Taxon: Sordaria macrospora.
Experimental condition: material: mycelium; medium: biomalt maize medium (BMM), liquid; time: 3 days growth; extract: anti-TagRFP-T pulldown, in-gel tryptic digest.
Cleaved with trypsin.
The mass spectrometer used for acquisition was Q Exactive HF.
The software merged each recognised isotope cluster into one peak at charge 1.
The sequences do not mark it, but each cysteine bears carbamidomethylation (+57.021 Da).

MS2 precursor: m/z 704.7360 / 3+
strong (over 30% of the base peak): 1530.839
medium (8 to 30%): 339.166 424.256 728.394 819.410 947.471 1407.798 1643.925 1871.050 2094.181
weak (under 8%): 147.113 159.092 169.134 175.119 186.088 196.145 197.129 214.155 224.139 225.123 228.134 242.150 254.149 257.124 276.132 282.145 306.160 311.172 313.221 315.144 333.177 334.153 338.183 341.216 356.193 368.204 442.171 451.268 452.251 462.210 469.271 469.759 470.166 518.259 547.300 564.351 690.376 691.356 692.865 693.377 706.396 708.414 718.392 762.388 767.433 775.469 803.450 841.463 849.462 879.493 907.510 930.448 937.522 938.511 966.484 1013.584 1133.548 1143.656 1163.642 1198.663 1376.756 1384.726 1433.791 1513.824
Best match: QLGGLLPGGRPPQLPLGQGEK (near certain, 99%)
Mods: none | Chemical formula: C94H158N28O27 | Monoisotopic mass: 2111.1851 Da | Intensity explained: 59% | Backbone bonds with an ion: 13 of 20 | Species: Sordaria macrospora
Peak assignments: 147.11 (y1) | 333.18 (y3) | 518.26 (y5) | 728.39 (y7) | 1163.64 (y11) | 1376.76 (y13) | 1433.79 (y14) | 1530.84 (y15) | 1643.93 (y16) | 907.51 (y18^2+) | 1871.05 (y19) | 242.15 (b2) | 356.19 (b4) | 1143.66 (b12) | 1513.82 (y15-NH3) | 224.14 (b2-H2O) | 225.12 (b2-NH3) | 282.15 (b3-NH3) | 338.18 (b4-H2O) | 339.17 (b4-NH3) | 451.27 (b5-H2O) | 452.25 (b5-NH3) | 564.35 (b6-H2O) | 214.16 (a2) | 186.09 (int GQ) | 228.13 (int LGG) | 341.22 (int LGGL) | 368.20 (int PGGR)